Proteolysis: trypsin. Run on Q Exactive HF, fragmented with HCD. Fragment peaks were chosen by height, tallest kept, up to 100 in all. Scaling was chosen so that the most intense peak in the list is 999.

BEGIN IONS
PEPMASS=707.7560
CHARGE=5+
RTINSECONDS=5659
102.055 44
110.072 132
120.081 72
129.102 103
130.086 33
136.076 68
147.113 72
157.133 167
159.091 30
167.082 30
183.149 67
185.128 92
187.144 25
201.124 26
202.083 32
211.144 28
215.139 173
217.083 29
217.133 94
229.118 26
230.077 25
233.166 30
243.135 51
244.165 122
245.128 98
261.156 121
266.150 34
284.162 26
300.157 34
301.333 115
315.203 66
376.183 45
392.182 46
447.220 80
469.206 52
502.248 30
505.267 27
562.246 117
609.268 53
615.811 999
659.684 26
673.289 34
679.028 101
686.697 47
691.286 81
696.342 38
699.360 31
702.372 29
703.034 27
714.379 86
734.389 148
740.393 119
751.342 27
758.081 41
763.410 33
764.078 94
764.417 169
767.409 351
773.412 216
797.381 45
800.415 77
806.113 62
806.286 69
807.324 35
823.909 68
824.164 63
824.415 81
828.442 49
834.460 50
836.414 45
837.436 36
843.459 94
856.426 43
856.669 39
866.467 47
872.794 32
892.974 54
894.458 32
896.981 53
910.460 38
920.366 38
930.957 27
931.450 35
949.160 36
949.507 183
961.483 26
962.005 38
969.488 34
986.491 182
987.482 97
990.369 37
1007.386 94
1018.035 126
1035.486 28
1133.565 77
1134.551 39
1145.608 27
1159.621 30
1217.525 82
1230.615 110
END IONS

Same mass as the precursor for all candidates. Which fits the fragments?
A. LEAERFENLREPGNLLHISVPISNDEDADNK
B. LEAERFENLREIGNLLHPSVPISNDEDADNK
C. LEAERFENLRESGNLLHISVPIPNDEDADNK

Choice B, LEAERFENLREIGNLLHPSVPISNDEDADNK.

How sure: 99%
Identified fragments: imm. E at 102.055, imm. H at 110.072, imm. F at 120.081, y1-H2O at 129.102, y1-NH3 at 130.086, y1 at 147.113, a2 at 215.139, b2 at 243.135, y2 at 261.156, int(PSV-H2O) at 266.150, int(PSV) at 284.162, b5²⁺ at 300.157, y3 at 376.183, y4 at 447.220, y5 at 562.246, y11²⁺ at 609.268, y6-H2O at 673.289, b17³⁺ at 679.028, y6 at 691.286, b19³⁺ at 740.393, b20³⁺ at 773.412, b14²⁺ at 836.414, b22³⁺ at 843.459, b15²⁺ at 892.974, y8 at 920.366, b16²⁺ at 949.507, y9-NH3 at 990.369, y9 at 1007.386, b17²⁺ at 1018.035, b20²⁺ at 1159.621, y11 at 1217.525
Looks chimeric with: ALPFWNEEIAPK, charge 2, m/z 707.87; its peaks: b2 at 185.128, y2 at 244.165, y3 at 315.203, y7 at 800.415, y8 at 986.491, y9 at 1133.565, y10 at 1230.615